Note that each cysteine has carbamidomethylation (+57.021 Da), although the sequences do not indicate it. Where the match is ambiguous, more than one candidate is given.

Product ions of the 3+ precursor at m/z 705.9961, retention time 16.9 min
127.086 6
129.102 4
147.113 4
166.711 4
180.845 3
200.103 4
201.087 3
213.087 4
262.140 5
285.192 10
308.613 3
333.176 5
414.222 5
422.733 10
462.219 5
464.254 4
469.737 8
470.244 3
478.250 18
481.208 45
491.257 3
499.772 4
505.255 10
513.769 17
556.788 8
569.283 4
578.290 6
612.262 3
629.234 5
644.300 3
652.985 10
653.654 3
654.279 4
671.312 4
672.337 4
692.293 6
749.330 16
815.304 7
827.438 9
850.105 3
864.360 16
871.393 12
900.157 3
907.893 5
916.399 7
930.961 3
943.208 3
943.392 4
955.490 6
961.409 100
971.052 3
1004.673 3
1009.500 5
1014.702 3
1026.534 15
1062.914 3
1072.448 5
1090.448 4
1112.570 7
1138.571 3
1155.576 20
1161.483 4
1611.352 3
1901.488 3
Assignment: (carb)-LKQREEQAEPDGTEEADK (0.99)
Modified residues: carbamylation on the N-terminus
Monoisotopic mass: 2114.9716 Da
Mass error: -2.4 ppm
Bonds covered: 11 of 17
From protein: Myosin-7 (MYH7, P12883)
Location: 366-383
Precursor neutral mass: 2114.966 Da
Stretches of unproven order: L1-K2, Q3-E6, G12-E14
Fragment ions:
mz,ion
129.10,a(1)
147.11,y(1)
200.10,int QA
201.09,int AE
213.09,int PD
262.14,y(2)
285.19,b(2)
333.18,y(3)
414.22,b(6)²⁺
462.22,y(4)
469.74,b(7)-NH3²⁺
478.25,b(7)²⁺
481.21,y(9)²⁺
505.26,b(8)-NH3²⁺
513.77,b(8)²⁺
569.28,b(9)-H2O²⁺
578.29,b(9)²⁺
749.33,y(7)
827.44,b(6)
864.36,y(8)
907.89,y(16)-NH3²⁺
916.40,y(16)²⁺
943.39,y(9)-H2O
955.49,b(7)
961.41,y(9)
1009.50,b(8)-NH3
1026.53,b(8)
1072.45,y(10)-H2O
1090.45,y(10)
1155.58,b(9)
1161.48,y(11)

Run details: Species: Homo sapiens. Conditions of this sample: clinical group: histologically normal; time: adult; material: esophagus; extract: SDS-PAGE gel protein fractionation; method: gel fractionation, LTQ Orbitrap Velos; fraction: 20. Digested with trypsin. Precursors were fragmented using HCD.